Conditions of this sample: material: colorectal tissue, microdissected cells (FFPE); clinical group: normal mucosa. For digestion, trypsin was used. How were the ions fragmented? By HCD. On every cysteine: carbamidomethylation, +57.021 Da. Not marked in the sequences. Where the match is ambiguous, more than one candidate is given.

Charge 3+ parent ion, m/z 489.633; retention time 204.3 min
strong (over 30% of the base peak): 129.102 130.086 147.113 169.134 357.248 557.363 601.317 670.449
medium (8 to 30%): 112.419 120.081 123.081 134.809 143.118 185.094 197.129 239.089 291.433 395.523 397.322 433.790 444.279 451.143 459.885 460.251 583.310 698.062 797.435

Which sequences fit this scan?
* KEETIPVIISPLK (0.99)

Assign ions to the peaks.
y1-H2O	129.102
y1-NH3	130.086
y1	147.113
int PV-CO	169.134
b3-H2O++	185.094
int PV	197.129
y3	357.248
y8++	433.790
y4	444.279
y5	557.363
b5-H2O	583.310
b5	601.317
y6	670.449
b7	797.435

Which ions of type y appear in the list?
y1, y3, y4, y5, y6 and y8.